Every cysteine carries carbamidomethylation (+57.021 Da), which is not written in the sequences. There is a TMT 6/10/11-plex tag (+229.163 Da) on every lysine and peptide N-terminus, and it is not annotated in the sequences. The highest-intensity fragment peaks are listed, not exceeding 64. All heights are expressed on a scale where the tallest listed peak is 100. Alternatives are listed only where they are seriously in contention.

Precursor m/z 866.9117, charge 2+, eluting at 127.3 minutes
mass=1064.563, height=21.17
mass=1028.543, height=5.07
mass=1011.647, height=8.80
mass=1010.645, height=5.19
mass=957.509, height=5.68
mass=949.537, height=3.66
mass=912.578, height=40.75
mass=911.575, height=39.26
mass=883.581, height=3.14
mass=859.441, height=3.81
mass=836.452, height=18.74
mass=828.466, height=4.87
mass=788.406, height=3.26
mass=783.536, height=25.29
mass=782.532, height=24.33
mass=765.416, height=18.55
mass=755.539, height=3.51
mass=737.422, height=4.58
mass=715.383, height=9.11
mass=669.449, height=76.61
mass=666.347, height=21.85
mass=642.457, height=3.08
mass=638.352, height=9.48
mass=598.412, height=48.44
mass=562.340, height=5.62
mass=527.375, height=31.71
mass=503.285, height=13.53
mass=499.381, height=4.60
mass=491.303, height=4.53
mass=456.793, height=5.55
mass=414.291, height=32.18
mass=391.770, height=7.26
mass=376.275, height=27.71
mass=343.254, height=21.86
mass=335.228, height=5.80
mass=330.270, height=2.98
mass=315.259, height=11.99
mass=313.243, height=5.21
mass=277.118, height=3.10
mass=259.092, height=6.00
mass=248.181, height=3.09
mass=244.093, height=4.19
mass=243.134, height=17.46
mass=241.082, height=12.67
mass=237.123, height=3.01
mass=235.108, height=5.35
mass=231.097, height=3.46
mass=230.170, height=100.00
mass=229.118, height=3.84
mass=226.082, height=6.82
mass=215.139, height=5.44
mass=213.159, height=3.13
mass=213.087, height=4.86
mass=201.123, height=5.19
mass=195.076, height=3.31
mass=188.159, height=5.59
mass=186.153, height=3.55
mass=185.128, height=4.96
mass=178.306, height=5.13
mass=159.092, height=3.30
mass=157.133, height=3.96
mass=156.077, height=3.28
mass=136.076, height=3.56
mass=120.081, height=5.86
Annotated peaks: 230.170 [tag ion], 343.254 [b1], 666.347 [b3], 1064.563 [b7], 836.452 [b5], 765.416 [b4], 503.285 [b2], 315.259 [a1], 638.352 [a3], 120.081 [F immonium], 737.422 [a4], 949.537 [b6], 136.076 [Y immonium]
Suggested sequence: LCYVALDFENEM
Match probability: 99%
Chemical formula: C74[13C]4H118N15[15N]O24S2
Monoisotopic mass: 1731.8051 Da
Explained intensity: 31%
Bond coverage: 7 of 11
Observed mass: 1731.809 Da
Peptide ends: one end was not made by the enzyme
Stretches of unproven order: F8-M12

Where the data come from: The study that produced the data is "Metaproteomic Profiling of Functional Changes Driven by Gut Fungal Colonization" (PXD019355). Sample species: Mus musculus. Protein cleavage by trypsin. Mass spectrometer: Orbitrap Fusion Lumos. Fragmentation method: HCD.